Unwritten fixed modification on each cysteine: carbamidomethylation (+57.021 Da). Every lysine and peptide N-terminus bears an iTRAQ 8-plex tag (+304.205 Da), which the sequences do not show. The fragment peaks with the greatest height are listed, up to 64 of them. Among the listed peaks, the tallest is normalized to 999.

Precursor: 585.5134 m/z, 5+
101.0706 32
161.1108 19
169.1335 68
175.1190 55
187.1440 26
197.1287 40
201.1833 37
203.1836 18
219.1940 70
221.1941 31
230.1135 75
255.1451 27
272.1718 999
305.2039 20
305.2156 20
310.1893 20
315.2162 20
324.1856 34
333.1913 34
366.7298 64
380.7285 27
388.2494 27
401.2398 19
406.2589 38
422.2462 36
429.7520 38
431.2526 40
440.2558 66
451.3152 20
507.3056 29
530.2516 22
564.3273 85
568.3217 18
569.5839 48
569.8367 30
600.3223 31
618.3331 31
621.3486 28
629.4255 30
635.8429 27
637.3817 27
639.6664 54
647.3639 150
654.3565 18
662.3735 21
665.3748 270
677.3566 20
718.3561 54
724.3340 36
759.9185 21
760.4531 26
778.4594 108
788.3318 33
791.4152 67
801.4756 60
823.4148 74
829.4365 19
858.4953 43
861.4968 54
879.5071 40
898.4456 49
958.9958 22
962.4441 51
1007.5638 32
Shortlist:
* TTGTITQPVKGDGPPM[Oxidation]AM[Oxidation]IDPR, 0.80
* TTGTITQPVKGDGPP[Oxidation]MAM[Oxidation]IDPR, 0.15
The fragments leave the site open.
Precursor neutral mass: 2922.531 Da
Annotated peaks for the leading candidate: [(175.1190, "y1+"), (272.1718, "y2+"), (718.3561, "y6+"), (962.4441, "y8+"), (530.2516, "y9++"), (958.9958, "y15++"), (639.6664, "y15+++"), (406.2589, "b1+"), (507.3056, "b2+"), (564.3273, "b3+"), (665.3748, "b4+"), (778.4594, "b5+"), (879.5071, "b6+"), (1007.5638, "b7+"), (255.1451, "y2-NH3+"), (654.3565, "y6-CH4SO+"), (898.4456, "y8-CH4SO+"), (647.3639, "b4-H2O+"), (760.4531, "b5-H2O+"), (861.4968, "b6-H2O+"), (637.3817, "a4+"), (169.1335, "int. PV-CO"), (197.1287, "int. PV"), (230.1135, "int. TQ"), (440.2558, "int. ITQP"), (629.4255, "int. PVK"), (662.3735, "int. KGDG"), (801.4756, "int. PVKGD"), (858.4953, "int. PVKGDG"), (101.0706, "immonium Q"), (305.2156, "tag ion")]

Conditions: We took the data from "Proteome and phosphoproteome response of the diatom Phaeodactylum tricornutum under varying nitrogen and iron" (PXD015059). Sample from Phaeodactylum tricornutum. Recorded for this sample: material: cells; fraction: fraction 3. Tandem mass spectra were obtained on LTQ Orbitrap Velos.